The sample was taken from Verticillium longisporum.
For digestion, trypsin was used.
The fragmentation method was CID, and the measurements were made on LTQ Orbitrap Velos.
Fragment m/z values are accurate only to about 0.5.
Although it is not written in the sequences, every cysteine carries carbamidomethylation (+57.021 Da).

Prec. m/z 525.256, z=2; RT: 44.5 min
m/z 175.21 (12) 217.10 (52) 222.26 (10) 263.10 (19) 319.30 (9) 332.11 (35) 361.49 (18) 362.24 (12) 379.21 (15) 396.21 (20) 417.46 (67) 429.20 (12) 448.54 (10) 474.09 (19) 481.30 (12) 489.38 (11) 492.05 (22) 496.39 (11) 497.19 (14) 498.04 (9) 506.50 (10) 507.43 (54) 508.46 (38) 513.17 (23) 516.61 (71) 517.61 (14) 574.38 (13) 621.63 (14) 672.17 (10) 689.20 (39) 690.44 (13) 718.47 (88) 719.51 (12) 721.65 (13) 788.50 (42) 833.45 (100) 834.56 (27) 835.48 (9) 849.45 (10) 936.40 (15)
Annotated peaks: {"y1": 175.21, "y3": 474.09, "y5": 718.47, "y6": 833.45, "y6++": 417.46, "b2": 217.10, "b3": 332.11, "b4": 429.20, "b6": 689.20, "precursor-H2O++": 516.61, "y5 M+1": 719.51, "y6 M+1": 834.56}
Sequences that fit:
* SEDPFLWR: 99%
Elemental formula: C49H68N12O14
Share of listed intensity explained: 53%
Observed mass: 1048.497 Da
Order taken from the database: S1-E2